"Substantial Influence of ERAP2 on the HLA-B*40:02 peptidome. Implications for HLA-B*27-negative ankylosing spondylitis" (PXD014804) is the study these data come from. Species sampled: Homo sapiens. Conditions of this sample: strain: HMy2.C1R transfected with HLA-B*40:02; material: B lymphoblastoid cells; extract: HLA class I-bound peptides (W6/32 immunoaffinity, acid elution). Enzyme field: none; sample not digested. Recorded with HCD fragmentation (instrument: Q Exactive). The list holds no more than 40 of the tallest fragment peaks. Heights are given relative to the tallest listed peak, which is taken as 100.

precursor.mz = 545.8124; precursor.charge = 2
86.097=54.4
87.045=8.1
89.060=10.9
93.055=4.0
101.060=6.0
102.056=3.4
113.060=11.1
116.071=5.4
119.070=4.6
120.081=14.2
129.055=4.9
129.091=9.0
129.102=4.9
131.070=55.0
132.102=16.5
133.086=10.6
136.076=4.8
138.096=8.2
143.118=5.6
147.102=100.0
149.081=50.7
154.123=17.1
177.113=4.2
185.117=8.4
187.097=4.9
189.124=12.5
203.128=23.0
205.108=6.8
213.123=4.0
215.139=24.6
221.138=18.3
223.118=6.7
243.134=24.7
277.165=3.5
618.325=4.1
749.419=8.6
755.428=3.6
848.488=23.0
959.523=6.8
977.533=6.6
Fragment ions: 86.097 (Imm-L/I), 243.134 (b2), 215.139 (a2), 848.488 (y8), 132.102 (y1), 120.081 (Imm-F), 189.124 (y2), 749.419 (y7), 959.523 (b9), 977.533 (y9), 755.428 (b7), 102.056 (Imm-E)
Peptide candidates:
* LEVKIGDFGL [confident, 99%]
Modifications: none; Formula: C51H83N11O15; Theoretical neutral mass: 1089.6070 Da; Precursor mass error: +3.0 ppm; Intensity explained: 33%; Bond coverage: 6 of 9; Source protein: Serine/threonine-protein kinase PLK1 (PLK1, P53350); Observed mass: 1089.610 Da; Residues whose order the peaks leave open: K4-D7